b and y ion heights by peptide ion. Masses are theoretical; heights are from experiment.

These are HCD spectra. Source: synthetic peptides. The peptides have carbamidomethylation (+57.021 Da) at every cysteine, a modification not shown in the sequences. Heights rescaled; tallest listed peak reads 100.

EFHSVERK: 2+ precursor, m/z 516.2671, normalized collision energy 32
147.113 30 y1
277.118 2 b2
303.214 11 y2
378.212 93 y6++
414.177 25 b3
432.257 11 y3
443.214 44 b7++
451.746 18 y7++
501.209 4 b4
531.325 22 y4
618.357 100 y5
755.416 28 y6
885.421 11 b7
902.484 2 y7

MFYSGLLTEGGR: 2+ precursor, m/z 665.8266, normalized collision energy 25
232.140 2 y2
279.116 77 b2
289.162 11 y3
418.204 12 y4
442.180 21 b3
519.252 42 y5
526.772 22 y10++
529.212 7 b4
586.233 4 b5
600.306 7 y11++
632.336 47 y6
699.317 10 b6
745.420 17 y7
802.442 53 y8
812.401 5 b7
889.474 81 y9
913.449 1 b8
1052.537 100 y10
1199.605 13 y11

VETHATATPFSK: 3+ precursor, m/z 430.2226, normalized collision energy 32
147.113 65 y1
229.118 16 b2
234.116 5 b4++
234.145 76 y2
239.637 18 y4++
381.213 27 y3
467.225 6 b4
478.266 100 y4
530.775 20 y10++
538.262 10 b5
579.314 13 y5
595.296 13 y11++
639.310 7 b6
650.351 10 y6
710.347 7 b7
751.398 27 y7
811.394 4 b8
822.436 38 y8

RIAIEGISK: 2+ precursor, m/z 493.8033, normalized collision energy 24
147.113 33 y1
234.145 91 y2
320.692 4 b6++
341.230 2 b3
347.229 4 y3
377.235 3 b7++
404.250 32 y4
420.751 12 b8++
454.314 7 b4
533.293 6 y5
583.356 38 b5
640.378 42 b6
646.377 2 y6
717.414 3 y7
753.462 100 b7
830.498 6 y8
840.494 49 b8

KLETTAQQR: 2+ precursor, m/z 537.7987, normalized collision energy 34
175.119 12 y1
242.186 11 b2
371.229 5 b3
502.273 10 y4
603.321 18 y5
704.369 38 y6
833.411 100 y7
946.495 66 y8

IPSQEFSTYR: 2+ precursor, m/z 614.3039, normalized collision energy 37
175.119 15 y1
211.144 5 b2
298.176 2 b3
338.182 4 y2
439.230 5 y3
509.235 3 y8++
526.262 22 y4
557.762 12 y9++
673.330 38 y5
802.373 38 y6
930.432 33 y7
1017.464 100 y8
1114.516 27 y9

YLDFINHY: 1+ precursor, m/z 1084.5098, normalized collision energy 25
277.155 3 b2
319.140 57 y2
392.182 16 b3
433.183 100 y3
539.250 23 b4
546.267 25 y4
652.334 15 b5
693.336 45 y5
766.377 21 b6
808.362 24 y6
903.436 96 b7
921.446 21 y7

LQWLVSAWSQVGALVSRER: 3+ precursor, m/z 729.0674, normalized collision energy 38
175.119 28 y1
242.150 75 b2
304.162 3 y2
428.229 25 b3
493.791 2 y9++
541.313 7 b4
547.295 2 y4
601.336 15 y11++
694.376 25 y12++
729.894 25 y13++
773.410 100 y14++
822.944 99 y15++
830.484 3 y7
879.487 60 y16++
887.506 10 y8
972.526 97 y17++
986.574 5 y9
1036.555 2 y18++
1114.633 2 y10
1201.665 7 y11

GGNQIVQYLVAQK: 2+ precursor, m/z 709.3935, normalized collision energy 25
115.050 3 b2
147.113 10 y1
229.093 10 b3
275.171 10 y2
346.208 41 y3
357.152 25 b4
445.277 28 y4
470.236 26 b5
558.361 12 y5
569.304 10 b6
595.351 6 y10++
697.363 4 b7
721.424 25 y6
849.483 34 y7
860.426 8 b8
948.551 100 y8
973.510 7 b9
1061.635 33 y9
1072.579 8 b10
1143.616 5 b11

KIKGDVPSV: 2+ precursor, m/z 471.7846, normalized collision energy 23
205.118 8 y2
242.186 6 b2
302.171 97 y3
369.729 56 b7++
370.281 6 b3
401.239 8 y4
413.245 58 b8++
542.330 8 b5
641.398 100 b6
701.383 11 y7
738.451 3 b7
814.467 11 y8
825.483 19 b8

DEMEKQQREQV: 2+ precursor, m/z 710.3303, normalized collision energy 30
118.086 1 y1
245.077 100 b2
246.145 11 y2
375.187 4 y3
376.117 43 b3
458.254 40 y7++
505.160 34 b4
522.775 31 y8++
531.289 36 y4
587.761 23 b9++
588.296 100 y9++
633.255 6 b5
651.791 76 b10++
652.817 79 y10++
659.347 57 y5
761.313 20 b6
787.406 94 y6
889.372 7 b7
915.501 46 y7
1044.543 28 y8
1174.516 7 b9
1175.584 10 y9

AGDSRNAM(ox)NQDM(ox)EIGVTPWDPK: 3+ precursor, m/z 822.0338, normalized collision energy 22
244.166 39 y2
359.193 6 y3
588.739 11 b11++
642.325 39 y5
662.256 17 b12++
672.306 6 b7
726.778 67 b13++
783.320 39 b14++
811.830 22 b15++
819.341 11 b8
842.441 11 y7
861.365 11 b16++
899.462 100 y8
911.888 17 b17++
933.384 11 b9
1012.546 22 y9
1053.454 6 b19++
1061.443 11 b10
1110.968 17 b20++
1141.589 11 y10

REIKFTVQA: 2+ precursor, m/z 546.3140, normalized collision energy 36
218.114 76 y2
286.151 31 b2
317.182 5 y3
337.703 15 b5++
388.227 45 b6++
399.235 91 b3
437.761 20 b7++
501.790 18 b8++
527.330 100 b4
674.398 55 b5
775.446 78 b6
874.515 71 b7